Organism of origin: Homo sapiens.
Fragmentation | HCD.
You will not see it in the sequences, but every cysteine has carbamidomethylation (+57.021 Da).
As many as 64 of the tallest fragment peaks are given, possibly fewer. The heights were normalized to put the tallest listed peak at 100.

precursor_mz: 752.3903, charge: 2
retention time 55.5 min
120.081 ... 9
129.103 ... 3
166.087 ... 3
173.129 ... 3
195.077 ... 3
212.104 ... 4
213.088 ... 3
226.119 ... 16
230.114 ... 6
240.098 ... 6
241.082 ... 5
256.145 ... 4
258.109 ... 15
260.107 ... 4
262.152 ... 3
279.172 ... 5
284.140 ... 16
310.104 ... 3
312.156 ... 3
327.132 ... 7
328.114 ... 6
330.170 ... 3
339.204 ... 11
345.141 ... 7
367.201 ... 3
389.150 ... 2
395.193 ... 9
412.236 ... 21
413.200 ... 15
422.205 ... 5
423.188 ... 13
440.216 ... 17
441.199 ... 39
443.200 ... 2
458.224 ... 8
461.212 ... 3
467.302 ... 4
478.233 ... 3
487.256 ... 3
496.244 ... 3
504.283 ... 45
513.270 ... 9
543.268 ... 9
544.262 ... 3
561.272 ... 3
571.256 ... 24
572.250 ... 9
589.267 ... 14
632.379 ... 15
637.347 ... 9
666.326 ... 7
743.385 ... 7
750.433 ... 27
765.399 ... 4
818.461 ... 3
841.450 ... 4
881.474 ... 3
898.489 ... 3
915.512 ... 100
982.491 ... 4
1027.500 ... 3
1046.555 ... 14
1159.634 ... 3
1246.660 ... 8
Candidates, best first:
  QESLMPWKPQLF: almost certain, 99%
Modifications: none; Calculated mass: 1502.7592 Da; Bond coverage: 9 of 11; Taxon: Homo sapiens; Neutral mass: 1502.766 Da; Stretches of unproven order: Q1-E2, P9-Q10
Annotated peaks: 120.081 imm. F; 166.087 y1; 226.119 int(PQ); 230.114 a2; 240.098 b2-H2O; 241.082 b2-NH3; 256.145 int(PW-CO); 258.109 b2; 279.172 y2; 284.140 int(PW); 312.156 int(ESL-H2O); 327.132 b3-H2O; 328.114 b3-NH3; 330.170 int(ESL); 339.204 int(PQL); 345.141 b3; 412.236 int(PWK); 440.216 b4-H2O; 441.199 b4-NH3; 458.224 b4; 467.302 int(KPQL); 487.256 y4-NH3; 504.283 y4; 561.272 a5; 571.256 b5-H2O; 589.267 b5; 632.379 y5; 637.347 int(PWKPQ); 743.385 precursor-H2O++; 750.433 int(PWKPQL); 818.461 y6; 898.489 y7-NH3; 915.512 y7; 982.491 b8-H2O; 1046.555 y8; 1159.634 y9; 1246.660 y10